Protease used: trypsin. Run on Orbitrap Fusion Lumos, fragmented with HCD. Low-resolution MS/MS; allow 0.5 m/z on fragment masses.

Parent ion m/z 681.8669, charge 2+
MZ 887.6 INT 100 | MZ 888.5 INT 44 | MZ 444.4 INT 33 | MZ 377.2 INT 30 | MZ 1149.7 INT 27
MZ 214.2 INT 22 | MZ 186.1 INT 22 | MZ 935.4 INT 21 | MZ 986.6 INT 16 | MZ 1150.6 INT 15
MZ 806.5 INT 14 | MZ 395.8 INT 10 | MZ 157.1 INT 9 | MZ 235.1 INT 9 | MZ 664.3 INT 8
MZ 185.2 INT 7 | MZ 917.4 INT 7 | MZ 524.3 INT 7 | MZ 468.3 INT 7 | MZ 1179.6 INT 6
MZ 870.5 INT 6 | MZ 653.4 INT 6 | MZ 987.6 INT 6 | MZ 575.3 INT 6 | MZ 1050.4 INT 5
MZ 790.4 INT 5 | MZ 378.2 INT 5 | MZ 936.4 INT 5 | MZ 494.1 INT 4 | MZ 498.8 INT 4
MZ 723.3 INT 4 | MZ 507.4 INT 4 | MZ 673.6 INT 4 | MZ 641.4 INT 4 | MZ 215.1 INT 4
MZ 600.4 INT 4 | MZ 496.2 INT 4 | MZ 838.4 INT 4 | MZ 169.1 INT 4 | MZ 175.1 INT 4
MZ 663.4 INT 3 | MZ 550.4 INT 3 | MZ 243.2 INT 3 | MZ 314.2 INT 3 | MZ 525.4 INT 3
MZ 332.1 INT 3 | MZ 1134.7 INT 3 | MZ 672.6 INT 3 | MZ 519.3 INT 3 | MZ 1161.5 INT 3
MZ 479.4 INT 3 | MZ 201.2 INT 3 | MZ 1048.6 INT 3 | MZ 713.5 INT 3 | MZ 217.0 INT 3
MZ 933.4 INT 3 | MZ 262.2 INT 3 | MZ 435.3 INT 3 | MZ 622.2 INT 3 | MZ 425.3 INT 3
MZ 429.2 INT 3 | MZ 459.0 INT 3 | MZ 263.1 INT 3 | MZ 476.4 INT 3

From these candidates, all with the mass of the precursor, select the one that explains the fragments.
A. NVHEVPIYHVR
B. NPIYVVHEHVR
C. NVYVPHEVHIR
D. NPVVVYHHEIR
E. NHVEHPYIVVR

Choose C, NVYVPHEVHIR. Counting the matched b and y ions gives 5 for A, 3 for B, 15 for C, 2 for D and 2 for E.

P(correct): 99%
Assigned peaks: [(175.1, "y1"), (425.3, "y3"), (524.3, "y4"), (653.4, "y5"), (790.4, "y6"), (395.8, "y6++"), (887.6, "y7"), (444.4, "y7++"), (986.6, "y8"), (1149.7, "y9"), (575.3, "y9++"), (214.2, "b2"), (377.2, "b3"), (476.4, "b4"), (157.1, "y1-H2O"), (507.4, "y4-NH3"), (870.5, "y7-NH3"), (186.1, "a2"), (378.2, "b3 13C"), (525.4, "y4 13C"), (888.5, "y7 13C"), (987.6, "y8 13C"), (1150.6, "y9 13C")]